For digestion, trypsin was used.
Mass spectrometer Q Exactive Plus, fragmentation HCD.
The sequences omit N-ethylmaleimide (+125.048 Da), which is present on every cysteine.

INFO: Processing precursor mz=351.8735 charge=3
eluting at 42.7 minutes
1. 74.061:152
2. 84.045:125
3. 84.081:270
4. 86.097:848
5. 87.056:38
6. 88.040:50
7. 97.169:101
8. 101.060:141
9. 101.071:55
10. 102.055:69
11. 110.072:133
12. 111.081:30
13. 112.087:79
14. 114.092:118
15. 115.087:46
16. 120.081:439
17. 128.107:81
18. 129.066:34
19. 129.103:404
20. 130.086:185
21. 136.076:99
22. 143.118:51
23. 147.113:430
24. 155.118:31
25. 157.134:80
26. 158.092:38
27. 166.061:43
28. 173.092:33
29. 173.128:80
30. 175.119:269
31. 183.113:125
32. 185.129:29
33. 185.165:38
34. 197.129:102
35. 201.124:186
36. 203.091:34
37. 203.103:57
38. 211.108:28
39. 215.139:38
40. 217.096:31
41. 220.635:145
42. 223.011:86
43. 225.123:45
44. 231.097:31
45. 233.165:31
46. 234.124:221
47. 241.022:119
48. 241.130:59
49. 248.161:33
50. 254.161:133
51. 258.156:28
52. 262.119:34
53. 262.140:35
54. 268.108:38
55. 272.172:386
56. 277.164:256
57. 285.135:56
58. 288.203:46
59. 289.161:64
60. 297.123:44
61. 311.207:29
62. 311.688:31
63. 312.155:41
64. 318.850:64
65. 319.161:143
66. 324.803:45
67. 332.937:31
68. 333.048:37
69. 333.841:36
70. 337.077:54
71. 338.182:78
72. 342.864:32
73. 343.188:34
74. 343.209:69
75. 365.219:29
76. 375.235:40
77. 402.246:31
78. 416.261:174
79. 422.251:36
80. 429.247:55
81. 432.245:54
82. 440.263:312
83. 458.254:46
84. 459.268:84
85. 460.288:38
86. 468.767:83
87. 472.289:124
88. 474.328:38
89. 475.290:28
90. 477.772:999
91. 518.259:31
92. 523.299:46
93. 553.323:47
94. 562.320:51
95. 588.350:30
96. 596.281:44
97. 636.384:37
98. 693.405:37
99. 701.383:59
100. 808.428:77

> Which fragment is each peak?
477.772: y9^2+; 86.097: immonium L/I; 147.113: y1; 129.103: y1-H2O; 84.081: immonium K-NH3; 130.086: y1-NH3; 74.061: y1^2+; 319.161: y3; 197.129: b2; 468.767: y9-H2O^2+; 112.087: immonium R-NH3; 318.850: y9^3+; 701.383: y7; 429.247: y8^2+; 432.245: y4; 88.040: immonium D; 523.299: internal-PRPAT; 636.384: internal-PRPATI; 422.251: internal-PRPA; 262.140: y2; 311.688: b6^2+

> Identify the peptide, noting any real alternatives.
VPRPATIGDK (firm)